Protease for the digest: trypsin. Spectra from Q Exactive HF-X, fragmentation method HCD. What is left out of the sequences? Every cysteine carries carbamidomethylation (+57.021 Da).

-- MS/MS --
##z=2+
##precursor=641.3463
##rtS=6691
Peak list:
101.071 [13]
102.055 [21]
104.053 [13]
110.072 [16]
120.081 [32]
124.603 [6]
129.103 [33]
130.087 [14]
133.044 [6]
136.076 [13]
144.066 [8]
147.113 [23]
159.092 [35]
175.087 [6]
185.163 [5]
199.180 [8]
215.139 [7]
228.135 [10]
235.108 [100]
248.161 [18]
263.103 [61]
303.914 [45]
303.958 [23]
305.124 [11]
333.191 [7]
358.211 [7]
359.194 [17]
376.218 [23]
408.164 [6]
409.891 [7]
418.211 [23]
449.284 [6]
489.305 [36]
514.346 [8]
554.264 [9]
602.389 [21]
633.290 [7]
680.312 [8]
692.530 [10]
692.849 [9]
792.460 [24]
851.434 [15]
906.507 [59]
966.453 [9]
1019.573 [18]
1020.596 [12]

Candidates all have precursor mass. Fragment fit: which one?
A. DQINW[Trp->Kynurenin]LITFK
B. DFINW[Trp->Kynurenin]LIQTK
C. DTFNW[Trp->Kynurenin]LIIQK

Answer: B
Totals of matched b and y ions: 1 for A, 9 for B and 1 for C.

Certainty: 90%
Fragment assignments: 101.071 -> immonium Q, 120.081 -> immonium F, 129.103 -> y1-H2O, 130.087 -> y1-NH3, 147.113 -> y1, 159.092 -> immonium W, 228.135 -> internal-IN, 235.108 -> a2, 248.161 -> y2, 263.103 -> b2, 305.124 -> internal-NW[Trp->Kynurenin], 358.211 -> y3-H2O, 359.194 -> y3-NH3, 376.218 -> y3, 418.211 -> internal-INW[Trp->Kynurenin], 489.305 -> y4, 602.389 -> y5, 680.312 -> b5, 792.460 -> y6, 906.507 -> y7